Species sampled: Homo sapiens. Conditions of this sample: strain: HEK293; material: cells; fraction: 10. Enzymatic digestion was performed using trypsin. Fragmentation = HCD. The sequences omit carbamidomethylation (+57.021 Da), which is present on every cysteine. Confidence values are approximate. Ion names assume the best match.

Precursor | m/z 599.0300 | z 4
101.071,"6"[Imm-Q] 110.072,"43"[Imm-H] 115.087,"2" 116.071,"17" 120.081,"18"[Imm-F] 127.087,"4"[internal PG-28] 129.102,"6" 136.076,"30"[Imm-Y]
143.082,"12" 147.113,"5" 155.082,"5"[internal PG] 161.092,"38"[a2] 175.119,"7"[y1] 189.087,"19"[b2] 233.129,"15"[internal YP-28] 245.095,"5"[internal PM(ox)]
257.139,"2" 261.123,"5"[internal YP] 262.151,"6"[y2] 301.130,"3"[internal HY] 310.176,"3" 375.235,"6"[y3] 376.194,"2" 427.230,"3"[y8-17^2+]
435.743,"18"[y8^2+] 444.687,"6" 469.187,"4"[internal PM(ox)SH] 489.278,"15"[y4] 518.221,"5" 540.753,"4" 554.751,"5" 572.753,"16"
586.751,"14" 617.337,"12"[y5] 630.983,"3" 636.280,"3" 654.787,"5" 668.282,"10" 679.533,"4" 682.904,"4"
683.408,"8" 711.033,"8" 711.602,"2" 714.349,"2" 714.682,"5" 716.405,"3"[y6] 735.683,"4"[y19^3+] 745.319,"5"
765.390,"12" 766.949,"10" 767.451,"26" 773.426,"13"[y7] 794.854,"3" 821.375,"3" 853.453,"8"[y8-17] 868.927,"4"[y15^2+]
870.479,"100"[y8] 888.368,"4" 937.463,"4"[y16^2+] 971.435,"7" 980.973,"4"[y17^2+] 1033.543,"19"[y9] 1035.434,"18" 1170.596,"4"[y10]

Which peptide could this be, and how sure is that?
- TSPM(ox)SHSFANFHYPGVQNLSR, 90%